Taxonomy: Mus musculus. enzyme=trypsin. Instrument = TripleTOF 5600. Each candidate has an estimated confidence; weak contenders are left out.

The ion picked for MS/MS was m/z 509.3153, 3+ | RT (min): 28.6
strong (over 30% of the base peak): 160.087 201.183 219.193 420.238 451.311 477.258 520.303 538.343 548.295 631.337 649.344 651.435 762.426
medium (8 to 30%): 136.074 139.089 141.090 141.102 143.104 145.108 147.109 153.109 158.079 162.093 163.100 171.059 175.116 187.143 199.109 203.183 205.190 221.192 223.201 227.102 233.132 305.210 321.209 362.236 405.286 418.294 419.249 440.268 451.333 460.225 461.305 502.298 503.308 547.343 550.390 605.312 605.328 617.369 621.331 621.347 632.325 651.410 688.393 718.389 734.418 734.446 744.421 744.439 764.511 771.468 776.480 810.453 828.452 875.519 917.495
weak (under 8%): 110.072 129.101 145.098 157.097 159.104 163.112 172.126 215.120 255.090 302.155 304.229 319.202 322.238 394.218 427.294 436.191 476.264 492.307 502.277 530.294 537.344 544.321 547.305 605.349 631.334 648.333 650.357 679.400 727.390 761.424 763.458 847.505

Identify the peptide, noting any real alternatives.
(+304.21)-DGATLILSK(+304.21) 99%

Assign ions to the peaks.
305.210 = tag ion | 420.238 = b1 | 451.311 = y1 | 477.258 = b2 | 503.308 = precursor-H2O 3+ | 520.303 = a3 | 530.294 = b3-H2O | 538.343 = y2 | 548.295 = b3 | 621.347 = a4 | 631.334 = b4-H2O | 649.344 = b4 | 651.435 = y3 | 744.421 = b5-H2O | 762.426 = b5 | 764.511 = y4 | 875.519 = b6

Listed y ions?
y1, y2, y3 and y4.

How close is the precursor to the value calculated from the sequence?
Compared with the calculated m/z (509.3185), the error amounts to -6.3 ppm.

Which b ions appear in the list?
b1, b2, b3, b4, b5 and b6.

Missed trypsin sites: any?
Missed cleavages: none.